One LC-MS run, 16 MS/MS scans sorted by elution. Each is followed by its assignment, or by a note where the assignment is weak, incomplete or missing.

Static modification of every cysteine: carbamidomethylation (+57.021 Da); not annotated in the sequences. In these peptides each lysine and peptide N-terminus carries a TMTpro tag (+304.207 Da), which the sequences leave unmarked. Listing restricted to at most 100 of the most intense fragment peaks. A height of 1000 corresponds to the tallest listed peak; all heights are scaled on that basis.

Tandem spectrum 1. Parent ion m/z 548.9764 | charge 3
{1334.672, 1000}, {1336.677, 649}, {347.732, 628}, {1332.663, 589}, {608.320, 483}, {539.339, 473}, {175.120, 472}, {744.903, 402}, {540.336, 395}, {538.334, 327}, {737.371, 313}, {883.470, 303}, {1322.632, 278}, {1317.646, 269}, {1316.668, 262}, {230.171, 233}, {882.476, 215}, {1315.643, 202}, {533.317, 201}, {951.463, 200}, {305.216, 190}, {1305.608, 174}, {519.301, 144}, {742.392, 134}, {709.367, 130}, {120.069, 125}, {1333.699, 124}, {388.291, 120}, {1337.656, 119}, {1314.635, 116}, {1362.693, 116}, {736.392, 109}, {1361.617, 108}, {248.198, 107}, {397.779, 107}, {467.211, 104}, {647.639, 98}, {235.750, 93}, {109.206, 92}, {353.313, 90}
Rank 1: STDEVDSKR
Probability: 35%
Other contenders: none of these (confidence 65%)
Precursor neutral mass: 1643.907 Da
Ions assigned:
- y1 +R, 175.120
- y3 2+ +SK, 347.732
- y6 2+ +EVD, 519.301
- b3 +STD, 608.320
- b4 +E, 737.371
- b6 +VD, 951.463
- whole tag, 305.216

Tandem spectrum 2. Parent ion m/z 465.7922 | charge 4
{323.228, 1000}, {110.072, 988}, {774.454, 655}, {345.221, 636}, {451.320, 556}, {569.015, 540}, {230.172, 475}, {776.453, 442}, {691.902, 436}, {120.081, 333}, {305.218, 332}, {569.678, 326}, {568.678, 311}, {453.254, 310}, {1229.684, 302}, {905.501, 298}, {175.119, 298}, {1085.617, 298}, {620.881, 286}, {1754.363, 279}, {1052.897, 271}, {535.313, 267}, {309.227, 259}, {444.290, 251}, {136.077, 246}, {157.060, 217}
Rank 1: no confident match
Precursor neutral mass: 1859.140 Da

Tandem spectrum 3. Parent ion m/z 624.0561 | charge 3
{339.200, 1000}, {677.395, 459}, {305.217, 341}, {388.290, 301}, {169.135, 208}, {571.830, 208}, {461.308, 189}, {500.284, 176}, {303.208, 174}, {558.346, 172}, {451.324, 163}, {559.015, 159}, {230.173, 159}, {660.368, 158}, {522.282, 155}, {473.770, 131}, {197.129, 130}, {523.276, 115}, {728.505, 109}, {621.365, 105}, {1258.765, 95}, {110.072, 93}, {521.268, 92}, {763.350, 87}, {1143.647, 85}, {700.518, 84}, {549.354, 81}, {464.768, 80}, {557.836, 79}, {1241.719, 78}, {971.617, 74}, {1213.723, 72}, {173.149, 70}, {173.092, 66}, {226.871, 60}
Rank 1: no peptide assigned
Precursor neutral mass: 1869.146 Da

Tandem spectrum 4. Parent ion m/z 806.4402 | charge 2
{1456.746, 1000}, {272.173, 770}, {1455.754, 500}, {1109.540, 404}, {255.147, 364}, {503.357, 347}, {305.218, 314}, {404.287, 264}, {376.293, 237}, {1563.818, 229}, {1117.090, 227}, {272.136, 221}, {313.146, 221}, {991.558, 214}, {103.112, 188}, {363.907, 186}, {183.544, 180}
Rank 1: VVYASATGASEPR
Probability: 75%
Other contenders: none of these (confidence 25%)
Precursor neutral mass: 1610.866 Da
Ions assigned:
- y2 +PR, 272.173
- y11, 1109.540
- b1 +V, 404.287
- b2 +V, 503.357
- y2-NH3, 255.147
- a1, 376.293

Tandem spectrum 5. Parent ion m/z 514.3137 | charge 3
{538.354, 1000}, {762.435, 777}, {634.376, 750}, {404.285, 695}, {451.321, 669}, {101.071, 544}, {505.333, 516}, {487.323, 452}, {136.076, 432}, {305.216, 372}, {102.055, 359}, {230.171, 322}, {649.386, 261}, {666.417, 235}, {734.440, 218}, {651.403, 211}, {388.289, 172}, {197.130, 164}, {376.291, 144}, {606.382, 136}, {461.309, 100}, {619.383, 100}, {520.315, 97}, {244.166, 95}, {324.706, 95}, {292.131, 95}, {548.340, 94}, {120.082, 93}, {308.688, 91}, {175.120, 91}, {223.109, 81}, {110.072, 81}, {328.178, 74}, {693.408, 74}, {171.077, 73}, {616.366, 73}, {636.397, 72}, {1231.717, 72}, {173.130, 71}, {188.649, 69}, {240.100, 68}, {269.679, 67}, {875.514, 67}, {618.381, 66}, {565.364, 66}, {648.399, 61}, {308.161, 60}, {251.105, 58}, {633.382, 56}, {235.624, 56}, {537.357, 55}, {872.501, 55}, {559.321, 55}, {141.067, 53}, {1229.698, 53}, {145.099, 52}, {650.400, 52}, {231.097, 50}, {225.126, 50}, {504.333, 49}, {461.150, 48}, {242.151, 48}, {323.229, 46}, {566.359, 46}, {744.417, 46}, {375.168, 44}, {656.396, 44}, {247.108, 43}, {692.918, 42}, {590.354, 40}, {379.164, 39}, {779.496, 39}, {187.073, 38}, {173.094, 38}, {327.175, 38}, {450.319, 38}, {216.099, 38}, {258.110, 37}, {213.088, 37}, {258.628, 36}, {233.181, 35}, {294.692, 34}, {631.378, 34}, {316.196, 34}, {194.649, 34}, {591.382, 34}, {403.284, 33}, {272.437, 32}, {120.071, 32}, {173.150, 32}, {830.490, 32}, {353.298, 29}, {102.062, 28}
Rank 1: VTEQLQSK
Probability: 95%
Mass error: +4.9 ppm
Backbone bonds with an ion: 7 of 7
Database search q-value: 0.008
Precursor neutral mass: 1539.919 Da
Ions assigned:
- y1 +K, 451.321
- y2 +S, 538.354
- y2 2+, 269.679
- y3 +Q, 666.417
- y4 +L, 779.496
- b1 +V, 404.285
- b2 +T, 505.333
- b3 +E, 634.376
- b4 +Q, 762.435
- b5 +L, 875.514
- y3-H2O, 648.399
- y3-NH3, 649.386
- y3-H2O 2+, 324.706
- b2-H2O, 487.323
- b3-H2O, 616.366
- b4-H2O, 744.417
- a1, 376.291
- a3, 606.382
- a4, 734.440
- internal-TE-H2O, 213.088
- internal-QS, 216.099
- internal-TE, 231.097
- internal-EQ-H2O, 240.100
- internal-QL, 242.151
- internal-EQ, 258.110
- immonium Q, 101.071
- immonium E, 102.055
- whole tag, 305.216

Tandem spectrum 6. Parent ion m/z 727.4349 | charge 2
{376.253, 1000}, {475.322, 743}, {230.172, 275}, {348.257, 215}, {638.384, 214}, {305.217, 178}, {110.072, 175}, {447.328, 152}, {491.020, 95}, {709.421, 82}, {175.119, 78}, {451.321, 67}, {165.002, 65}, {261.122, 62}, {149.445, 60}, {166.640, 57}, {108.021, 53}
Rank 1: unknown
Precursor neutral mass: 1452.855 Da

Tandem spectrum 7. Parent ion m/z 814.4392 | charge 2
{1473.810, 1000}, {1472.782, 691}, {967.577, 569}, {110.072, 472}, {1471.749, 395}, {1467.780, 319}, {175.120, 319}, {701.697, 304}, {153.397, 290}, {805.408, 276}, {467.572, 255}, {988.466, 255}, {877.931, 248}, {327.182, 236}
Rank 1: no peptide assigned
Precursor neutral mass: 1626.864 Da

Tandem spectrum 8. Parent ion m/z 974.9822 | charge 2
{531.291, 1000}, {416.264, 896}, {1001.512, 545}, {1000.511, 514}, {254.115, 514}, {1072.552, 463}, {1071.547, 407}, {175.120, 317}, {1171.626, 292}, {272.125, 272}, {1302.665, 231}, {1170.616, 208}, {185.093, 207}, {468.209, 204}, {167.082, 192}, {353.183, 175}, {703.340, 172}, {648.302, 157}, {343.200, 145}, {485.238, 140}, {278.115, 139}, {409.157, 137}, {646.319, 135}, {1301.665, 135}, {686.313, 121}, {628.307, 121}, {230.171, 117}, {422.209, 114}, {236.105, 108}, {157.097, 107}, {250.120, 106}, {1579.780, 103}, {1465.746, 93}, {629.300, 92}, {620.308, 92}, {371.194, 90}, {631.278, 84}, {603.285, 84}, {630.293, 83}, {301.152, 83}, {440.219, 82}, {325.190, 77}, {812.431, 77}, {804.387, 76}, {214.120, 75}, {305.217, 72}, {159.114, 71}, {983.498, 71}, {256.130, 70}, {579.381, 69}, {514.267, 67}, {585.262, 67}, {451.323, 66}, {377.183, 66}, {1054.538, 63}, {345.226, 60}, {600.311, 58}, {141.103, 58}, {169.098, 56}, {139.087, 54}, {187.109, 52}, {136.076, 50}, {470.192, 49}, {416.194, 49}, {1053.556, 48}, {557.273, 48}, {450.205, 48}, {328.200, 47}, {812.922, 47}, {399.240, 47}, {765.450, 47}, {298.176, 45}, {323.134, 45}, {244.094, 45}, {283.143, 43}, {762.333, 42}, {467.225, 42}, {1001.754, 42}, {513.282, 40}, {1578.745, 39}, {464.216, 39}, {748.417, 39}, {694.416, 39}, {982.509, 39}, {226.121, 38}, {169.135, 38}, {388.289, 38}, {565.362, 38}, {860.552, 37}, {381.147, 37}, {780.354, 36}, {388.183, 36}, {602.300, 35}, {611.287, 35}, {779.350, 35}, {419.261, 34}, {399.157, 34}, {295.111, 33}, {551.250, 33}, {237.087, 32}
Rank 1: no reliable match
Precursor neutral mass: 1947.950 Da

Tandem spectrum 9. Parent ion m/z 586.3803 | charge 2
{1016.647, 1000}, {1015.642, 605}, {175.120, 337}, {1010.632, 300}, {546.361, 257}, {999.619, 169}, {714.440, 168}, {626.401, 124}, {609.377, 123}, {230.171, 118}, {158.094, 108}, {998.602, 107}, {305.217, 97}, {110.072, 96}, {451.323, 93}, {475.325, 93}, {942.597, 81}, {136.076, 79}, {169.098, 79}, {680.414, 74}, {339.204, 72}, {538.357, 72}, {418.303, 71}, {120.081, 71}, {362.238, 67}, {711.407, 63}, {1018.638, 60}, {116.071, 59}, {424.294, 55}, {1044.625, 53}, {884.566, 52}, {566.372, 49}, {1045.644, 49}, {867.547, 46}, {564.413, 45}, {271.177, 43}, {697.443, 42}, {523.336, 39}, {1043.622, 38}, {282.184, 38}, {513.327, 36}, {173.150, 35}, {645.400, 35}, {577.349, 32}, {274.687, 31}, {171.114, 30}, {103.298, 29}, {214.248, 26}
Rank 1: GLAPALGLR
Probability: 85%
Other contenders: none of these (confidence 15%)
Mass error: +4.4 ppm
Backbone bonds with an ion: 6 of 8
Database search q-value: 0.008
Precursor neutral mass: 1170.746 Da
Ions assigned:
- y1 +R, 175.120
- y6, 626.401
- y7 +A, 697.443
- b1 +G, 362.238
- b2 +L, 475.325
- b3 +A, 546.361
- b5 +PA, 714.440
- b7 +LG, 884.566
- y1-NH3, 158.094
- y2-NH3, 271.177
- y6-NH3, 609.377
- y7-NH3, 680.414
- internal-LAP, 282.184
- internal-PALG, 339.204
- whole tag, 305.217

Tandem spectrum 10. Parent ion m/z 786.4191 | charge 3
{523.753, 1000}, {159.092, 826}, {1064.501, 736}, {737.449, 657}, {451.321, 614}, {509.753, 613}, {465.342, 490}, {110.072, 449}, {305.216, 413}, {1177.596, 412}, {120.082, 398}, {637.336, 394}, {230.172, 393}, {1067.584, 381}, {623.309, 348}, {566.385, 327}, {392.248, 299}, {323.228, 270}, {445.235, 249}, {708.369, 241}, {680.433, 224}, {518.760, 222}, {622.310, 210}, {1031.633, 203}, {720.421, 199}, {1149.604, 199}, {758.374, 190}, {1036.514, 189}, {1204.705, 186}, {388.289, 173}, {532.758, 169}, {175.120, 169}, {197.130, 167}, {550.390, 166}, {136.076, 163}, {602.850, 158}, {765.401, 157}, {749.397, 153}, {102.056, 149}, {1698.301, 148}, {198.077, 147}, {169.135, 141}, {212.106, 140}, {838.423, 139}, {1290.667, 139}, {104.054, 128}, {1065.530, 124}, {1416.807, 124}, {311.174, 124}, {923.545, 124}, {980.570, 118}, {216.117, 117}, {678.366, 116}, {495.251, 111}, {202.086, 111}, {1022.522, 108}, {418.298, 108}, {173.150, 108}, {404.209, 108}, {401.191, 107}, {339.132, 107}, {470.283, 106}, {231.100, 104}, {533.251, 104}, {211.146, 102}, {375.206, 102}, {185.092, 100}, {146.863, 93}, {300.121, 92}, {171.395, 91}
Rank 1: unidentified
Precursor neutral mass: 2356.235 Da

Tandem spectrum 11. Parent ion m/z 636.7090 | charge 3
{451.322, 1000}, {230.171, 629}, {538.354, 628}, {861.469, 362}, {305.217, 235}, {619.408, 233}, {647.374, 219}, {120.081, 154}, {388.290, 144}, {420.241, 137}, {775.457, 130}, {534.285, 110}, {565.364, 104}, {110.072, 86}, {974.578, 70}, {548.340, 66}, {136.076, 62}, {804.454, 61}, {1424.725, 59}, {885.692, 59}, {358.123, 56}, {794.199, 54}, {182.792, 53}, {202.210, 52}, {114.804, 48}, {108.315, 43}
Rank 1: no confident match
Precursor neutral mass: 1907.105 Da

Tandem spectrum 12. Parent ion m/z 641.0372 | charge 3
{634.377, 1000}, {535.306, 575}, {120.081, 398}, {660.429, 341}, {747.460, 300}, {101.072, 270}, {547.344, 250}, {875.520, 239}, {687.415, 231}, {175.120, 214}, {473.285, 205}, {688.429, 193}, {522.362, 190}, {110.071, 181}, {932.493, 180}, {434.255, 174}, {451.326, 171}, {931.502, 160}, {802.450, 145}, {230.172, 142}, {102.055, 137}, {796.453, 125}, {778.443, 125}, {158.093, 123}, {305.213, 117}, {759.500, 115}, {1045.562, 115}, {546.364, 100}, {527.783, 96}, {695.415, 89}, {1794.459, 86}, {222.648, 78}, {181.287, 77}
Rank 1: no peptide assigned
Precursor neutral mass: 1920.090 Da
Several fragments fit a peptide of similar m/z: TEVIQLEDTLAQVR/3 at m/z 640.37, with y1 175.120, y4 473.285, b2 535.306, b3 634.377, y6 687.415, b4 747.460, b5 875.520

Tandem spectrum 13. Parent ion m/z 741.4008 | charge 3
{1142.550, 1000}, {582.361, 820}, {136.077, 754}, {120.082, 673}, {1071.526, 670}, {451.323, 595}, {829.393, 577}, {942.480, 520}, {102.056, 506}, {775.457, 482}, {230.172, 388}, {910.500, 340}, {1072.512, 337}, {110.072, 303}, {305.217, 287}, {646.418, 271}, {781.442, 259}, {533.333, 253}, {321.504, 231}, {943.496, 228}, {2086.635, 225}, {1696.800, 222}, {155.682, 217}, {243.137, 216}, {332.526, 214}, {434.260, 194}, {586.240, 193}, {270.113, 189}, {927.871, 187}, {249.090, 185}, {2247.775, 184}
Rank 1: none found
Precursor neutral mass: 2221.181 Da

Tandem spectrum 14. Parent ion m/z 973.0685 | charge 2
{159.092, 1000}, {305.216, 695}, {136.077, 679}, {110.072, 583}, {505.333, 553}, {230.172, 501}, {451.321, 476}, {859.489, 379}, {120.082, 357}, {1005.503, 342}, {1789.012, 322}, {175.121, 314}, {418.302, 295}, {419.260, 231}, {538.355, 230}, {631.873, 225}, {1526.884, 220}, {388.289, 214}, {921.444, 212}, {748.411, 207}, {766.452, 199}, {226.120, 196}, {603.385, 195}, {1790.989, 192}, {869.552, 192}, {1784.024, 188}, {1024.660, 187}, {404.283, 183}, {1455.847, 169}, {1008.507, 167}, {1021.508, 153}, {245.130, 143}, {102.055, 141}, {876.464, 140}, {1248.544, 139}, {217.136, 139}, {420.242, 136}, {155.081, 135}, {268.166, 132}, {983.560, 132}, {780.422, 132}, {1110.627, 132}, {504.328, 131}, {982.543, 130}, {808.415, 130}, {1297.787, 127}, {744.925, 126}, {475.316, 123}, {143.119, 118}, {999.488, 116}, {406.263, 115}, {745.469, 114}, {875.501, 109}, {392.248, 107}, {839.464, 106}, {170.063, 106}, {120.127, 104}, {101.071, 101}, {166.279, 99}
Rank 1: NAGTCLSPAVIVGLLR
Probability: 85%
Other contenders: none of these (confidence 15%)
Mass error: +3.8 ppm
Backbone bonds with an ion: 5 of 15
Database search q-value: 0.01
Precursor neutral mass: 1944.122 Da
Ions assigned:
- y1 +R, 175.121
- y10, 1024.660
- y12 +CL, 1297.787
- y14 +GT, 1455.847
- y15 +A, 1526.884
- b1 +N, 419.260
- whole tag, 305.216

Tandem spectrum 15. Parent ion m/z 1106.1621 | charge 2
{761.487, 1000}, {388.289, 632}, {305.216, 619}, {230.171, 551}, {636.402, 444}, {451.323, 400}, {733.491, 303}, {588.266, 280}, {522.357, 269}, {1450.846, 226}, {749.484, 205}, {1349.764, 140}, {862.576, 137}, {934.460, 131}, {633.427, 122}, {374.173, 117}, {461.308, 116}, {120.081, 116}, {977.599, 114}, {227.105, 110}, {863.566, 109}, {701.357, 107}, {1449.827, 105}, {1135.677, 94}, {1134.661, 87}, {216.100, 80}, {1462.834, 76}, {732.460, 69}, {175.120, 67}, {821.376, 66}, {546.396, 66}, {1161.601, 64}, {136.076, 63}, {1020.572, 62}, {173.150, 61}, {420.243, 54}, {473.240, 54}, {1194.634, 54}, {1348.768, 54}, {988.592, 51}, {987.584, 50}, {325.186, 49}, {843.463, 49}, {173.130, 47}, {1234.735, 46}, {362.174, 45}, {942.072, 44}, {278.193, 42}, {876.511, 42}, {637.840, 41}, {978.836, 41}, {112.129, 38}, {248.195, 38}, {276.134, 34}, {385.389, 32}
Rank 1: none found
Precursor neutral mass: 2210.310 Da

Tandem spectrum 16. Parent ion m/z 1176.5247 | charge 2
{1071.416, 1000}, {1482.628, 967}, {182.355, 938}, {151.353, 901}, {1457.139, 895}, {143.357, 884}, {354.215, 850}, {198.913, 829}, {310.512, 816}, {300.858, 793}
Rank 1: STSSHGTDEM[+15.9949]ESSSYRDR
Probability: 50%
Other contenders: none of these (confidence 50%)
Precursor neutral mass: 2351.035 Da
Ions assigned:
- b11, 1482.628

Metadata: The sample originates from Mus musculus. Sample conditions: material: medial prefrontal cortex. Proteins were cut into peptides with trypsin. Recorded on Orbitrap Fusion Lumos.